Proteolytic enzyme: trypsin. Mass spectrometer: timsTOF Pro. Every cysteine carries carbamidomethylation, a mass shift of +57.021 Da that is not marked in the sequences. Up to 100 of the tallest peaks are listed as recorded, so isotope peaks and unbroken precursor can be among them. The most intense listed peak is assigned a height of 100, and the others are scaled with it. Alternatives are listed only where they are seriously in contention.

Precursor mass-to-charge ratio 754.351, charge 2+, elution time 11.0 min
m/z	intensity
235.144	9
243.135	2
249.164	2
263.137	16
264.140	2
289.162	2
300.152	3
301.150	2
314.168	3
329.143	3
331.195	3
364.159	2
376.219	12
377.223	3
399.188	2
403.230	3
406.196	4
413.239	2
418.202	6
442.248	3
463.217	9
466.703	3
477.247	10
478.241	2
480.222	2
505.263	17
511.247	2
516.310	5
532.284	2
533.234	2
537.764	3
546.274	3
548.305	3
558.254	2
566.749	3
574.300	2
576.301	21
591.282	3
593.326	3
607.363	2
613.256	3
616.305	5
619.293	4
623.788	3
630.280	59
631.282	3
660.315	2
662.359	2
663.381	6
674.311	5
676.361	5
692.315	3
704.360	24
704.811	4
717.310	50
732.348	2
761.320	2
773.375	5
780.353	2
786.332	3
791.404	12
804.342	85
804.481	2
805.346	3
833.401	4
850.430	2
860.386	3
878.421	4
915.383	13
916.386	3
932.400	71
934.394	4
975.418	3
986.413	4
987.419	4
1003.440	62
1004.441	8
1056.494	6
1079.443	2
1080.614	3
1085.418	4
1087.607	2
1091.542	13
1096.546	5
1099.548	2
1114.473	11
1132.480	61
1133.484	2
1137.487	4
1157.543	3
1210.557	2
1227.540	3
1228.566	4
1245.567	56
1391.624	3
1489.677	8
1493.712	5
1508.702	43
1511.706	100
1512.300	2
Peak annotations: 235.144 (a2), 263.137 (b2), 264.140 (b2 M+1), 314.168 (internal IEA), 329.143 (internal EAQ), 376.219 (b3), 377.223 (b3 M+1), 406.196 (internal YIE), 418.202 (y3), 466.703 (y8^2), 505.263 (b4), 533.234 (y4), 548.305 (a5), 566.749 (y10^2), 576.301 (b5), 613.256 (y5-NH3), 630.280 (y5), 631.282 (y5 M+1), 676.361 (a6), 704.360 (b6), 704.811 (y12^2), 717.310 (y6), 773.375 (b7-H2O), 786.332 (y7-H2O), 804.342 (y7), 805.346 (y7 M+1), 850.430 (a8), 878.421 (b8), 915.383 (y8-NH3), 916.386 (y8-NH3 M+1), 932.400 (y8), 986.413 (y9-NH3), 987.419 (y9-NH3 M+1), 1003.440 (y9), 1004.441 (y9 M+1), 1114.473 (y10-H2O), 1132.480 (y10), 1133.484 (y10 M+1), 1227.540 (y11-H2O), 1245.567 (y11)
Best candidate: VYIEAQSSPDNER (99%)
Mods: none
Elemental formula: C63H98N18O25
Calculated mass: 1506.6951 Da
Intensity explained: 65%
Backbone bonds with an ion: 10 of 12
Precursor neutral mass: 1506.687 Da
Cleavage: one end was not made by the enzyme
Order not fixed by the main ion series: N11-R13